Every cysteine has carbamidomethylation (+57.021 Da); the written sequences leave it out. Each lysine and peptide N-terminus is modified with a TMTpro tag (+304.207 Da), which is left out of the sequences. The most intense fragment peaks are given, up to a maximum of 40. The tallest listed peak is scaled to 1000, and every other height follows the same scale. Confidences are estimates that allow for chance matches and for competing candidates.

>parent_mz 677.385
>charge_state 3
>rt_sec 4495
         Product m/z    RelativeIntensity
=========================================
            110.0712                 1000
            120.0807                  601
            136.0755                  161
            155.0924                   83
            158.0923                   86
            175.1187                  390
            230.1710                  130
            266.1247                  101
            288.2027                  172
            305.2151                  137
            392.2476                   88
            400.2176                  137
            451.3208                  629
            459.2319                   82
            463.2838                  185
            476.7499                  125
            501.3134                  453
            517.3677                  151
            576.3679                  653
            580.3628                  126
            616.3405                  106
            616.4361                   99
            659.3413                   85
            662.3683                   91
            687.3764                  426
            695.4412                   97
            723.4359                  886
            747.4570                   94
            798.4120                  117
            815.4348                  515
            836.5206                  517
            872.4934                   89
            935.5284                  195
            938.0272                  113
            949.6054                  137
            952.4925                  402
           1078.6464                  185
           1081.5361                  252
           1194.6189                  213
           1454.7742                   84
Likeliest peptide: SALFLLEHQADINVR - 99%
PTMs: only the fixed ones | Formula: C85[13C]7H149N23[15N]2O26 | Neutral mass: 2029.133 Da | Order not shown by the fragments: I12-V14
Annotated peaks: immonium H at 110.0712, b4 at 723.4359, b3 at 576.3679, immonium F at 120.0807, b5 at 836.5206, y7 at 815.4348, y4 at 501.3134, y6 at 687.3764, y8 at 952.4925, y1 at 175.1187, y9 at 1081.5361, y10 at 1194.6189, b7 at 1078.6464, b2 at 463.2838, b6 at 949.6054, intact tag at 305.2151, y8(2+) at 476.7499, y7-NH3 at 798.4120, y5 at 616.3405, int. HQ at 266.1247, a4 at 695.4412, b1 at 392.2476, y1-NH3 at 158.0923, y12 at 1454.7742

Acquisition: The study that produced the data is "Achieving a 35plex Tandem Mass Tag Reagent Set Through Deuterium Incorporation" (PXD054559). This one is from Homo sapiens. Recorded for this sample: material: cells. The proteins underwent trypsin digestion. Fragmentation was done with HCD.